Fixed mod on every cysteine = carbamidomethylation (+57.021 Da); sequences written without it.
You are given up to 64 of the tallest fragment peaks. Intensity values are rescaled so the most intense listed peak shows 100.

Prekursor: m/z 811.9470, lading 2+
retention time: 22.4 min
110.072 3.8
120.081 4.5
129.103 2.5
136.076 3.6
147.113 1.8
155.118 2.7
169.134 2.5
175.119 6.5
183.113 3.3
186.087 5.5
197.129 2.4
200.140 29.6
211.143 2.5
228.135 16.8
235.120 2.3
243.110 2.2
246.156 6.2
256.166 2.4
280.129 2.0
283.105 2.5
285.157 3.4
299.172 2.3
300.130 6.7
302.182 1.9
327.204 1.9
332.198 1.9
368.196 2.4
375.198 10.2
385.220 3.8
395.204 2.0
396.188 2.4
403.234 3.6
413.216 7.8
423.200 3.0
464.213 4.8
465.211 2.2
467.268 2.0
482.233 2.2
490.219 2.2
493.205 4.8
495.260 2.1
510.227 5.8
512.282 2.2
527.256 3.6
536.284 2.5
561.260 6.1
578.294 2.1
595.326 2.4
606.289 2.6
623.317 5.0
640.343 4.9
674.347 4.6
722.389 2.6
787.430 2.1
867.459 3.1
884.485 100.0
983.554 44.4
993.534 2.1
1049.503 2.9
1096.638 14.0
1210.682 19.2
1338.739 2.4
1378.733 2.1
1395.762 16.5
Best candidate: NIGQNIVPIIADEAR
Confidence: high
Modified residues: none
Mass error: +0.4 ppm
Share of listed intensity explained: 81%
Backbone bonds with an ion: 12 of 14
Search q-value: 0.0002
Protein: Pyruvate dehydrogenase E1 component (VC_2414, Q9KPF4)
Residues: 511-525
Taxon: Vibrio cholerae
Neutral mass: 1621.879 Da
Assignments:
110.072 3.8 ?
120.081 4.5 ?
129.103 2.5 ?
136.076 3.6 ?
147.113 1.8 ?
155.118 2.7 ?
169.134 2.5 int. VP-CO
175.119 6.5 y1
183.113 3.3 ?
186.087 5.5 int. GQ
197.129 2.4 int. VP
200.140 29.6 a2
211.143 2.5 int. PI
228.135 16.8 b2
235.120 2.3 ?
243.110 2.2 int. QN
246.156 6.2 y2
256.166 2.4 ?
280.129 2.0 ?
283.105 2.5 ?
285.157 3.4 b3
299.172 2.3 int. IGQ
300.130 6.7 int. GQN
302.182 1.9 ?
327.204 1.9 int. NIV
332.198 1.9 ?
368.196 2.4 ?
375.198 10.2 y3
385.220 3.8 a4
395.204 2.0 b4-H2O
396.188 2.4 b4-NH3
403.234 3.6 ?
413.216 7.8 b4
423.200 3.0 ?
464.213 4.8 ?
465.211 2.2 ?
467.268 2.0 ?
482.233 2.2 ?
490.219 2.2 ?
493.205 4.8 ?
495.260 2.1 ?
510.227 5.8 b5-NH3
512.282 2.2 ?
527.256 3.6 b5
536.284 2.5 ?
561.260 6.1 y5
578.294 2.1 ?
595.326 2.4 ?
606.289 2.6 ?
623.317 5.0 b6-NH3
640.343 4.9 b6
674.347 4.6 y6
722.389 2.6 b7-NH3
787.430 2.1 y7
867.459 3.1 y8-NH3
884.485 100.0 y8
983.554 44.4 y9
993.534 2.1 ?
1049.503 2.9 ?
1096.638 14.0 y10
1210.682 19.2 y11
1338.739 2.4 y12
1378.733 2.1 y13-NH3
1395.762 16.5 y13

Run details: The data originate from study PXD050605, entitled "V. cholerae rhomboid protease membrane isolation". Sample species: Vibrio cholerae O1 biovar El Tor str. N16961. The sample: strain: N16961; material: membrane fraction; fraction: gel band 10. Digestion enzyme: trypsin. MS used: Orbitrap Fusion Lumos.